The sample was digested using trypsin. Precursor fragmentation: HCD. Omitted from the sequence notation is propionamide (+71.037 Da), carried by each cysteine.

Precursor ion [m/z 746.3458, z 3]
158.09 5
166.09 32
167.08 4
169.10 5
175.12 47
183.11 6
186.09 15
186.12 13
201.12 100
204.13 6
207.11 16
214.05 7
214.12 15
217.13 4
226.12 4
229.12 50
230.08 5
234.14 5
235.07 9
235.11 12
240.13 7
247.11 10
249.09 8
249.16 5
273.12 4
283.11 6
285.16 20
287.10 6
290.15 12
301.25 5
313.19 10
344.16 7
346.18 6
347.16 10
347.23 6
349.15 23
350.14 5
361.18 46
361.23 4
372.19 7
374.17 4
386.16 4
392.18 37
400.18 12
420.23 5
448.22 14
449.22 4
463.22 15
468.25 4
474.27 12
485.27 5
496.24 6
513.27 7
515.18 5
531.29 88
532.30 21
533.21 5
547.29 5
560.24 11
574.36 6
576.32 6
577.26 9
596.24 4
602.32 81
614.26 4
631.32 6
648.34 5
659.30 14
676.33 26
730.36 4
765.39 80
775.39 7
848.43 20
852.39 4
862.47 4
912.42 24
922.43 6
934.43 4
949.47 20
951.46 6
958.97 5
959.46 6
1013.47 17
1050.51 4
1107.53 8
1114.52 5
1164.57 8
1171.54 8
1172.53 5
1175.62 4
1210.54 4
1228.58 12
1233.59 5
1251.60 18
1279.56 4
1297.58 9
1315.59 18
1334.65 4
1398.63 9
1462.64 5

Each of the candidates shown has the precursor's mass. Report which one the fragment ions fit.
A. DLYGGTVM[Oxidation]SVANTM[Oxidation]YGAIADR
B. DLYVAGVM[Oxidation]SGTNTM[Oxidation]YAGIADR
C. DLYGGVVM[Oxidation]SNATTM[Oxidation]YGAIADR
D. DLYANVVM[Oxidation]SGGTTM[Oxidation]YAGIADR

The answer is DLYANVVM[Oxidation]SGGTTM[Oxidation]YAGIADR, option D.

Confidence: confident, 99%
Peak identities: 158.09 is y1-NH3+, 175.12 is y1+, 186.09 is int(AN), 186.12 is int(NV-CO), 201.12 is a2+, 207.11 is int(YA-CO), 214.12 is int(NV), 229.12 is b2+, 235.07 is int(M[Oxidation]S), 235.11 is int(YA), 247.11 is int(VM[Oxidation]), 249.09 is int(TM[Oxidation]), 273.12 is y2-NH3+, 285.16 is int(ANV), 290.15 is y2+, 313.19 is int(NVV), 344.16 is y3-NH3+, 346.18 is int(VVM[Oxidation]), 349.15 is int(YAN), 361.18 is y3+, 374.17 is b3-H2O+, 392.18 is b3+, 448.22 is int(YANV), 463.22 is b4+, 474.27 is y4+, 531.29 is y5+, 560.24 is b5-NH3+, 577.26 is b5+, 602.32 is y6+, 659.30 is b6-NH3+, 676.33 is b6+, 765.39 is y7+, 775.39 is b7+, 912.42 is y8+, 922.43 is b8+, 949.47 is y9-CH4SO+, 1013.47 is y9+, 1050.51 is y10-CH4SO+, 1107.53 is y11-CH4SO+, 1114.52 is y10+, 1171.54 is y11+, 1210.54 is y12-H2O+, 1251.60 is y13-CH4SO+, 1297.58 is y13-H2O+, 1315.59 is y13+, 1398.63 is y14-CH4SO+, 1462.64 is y14+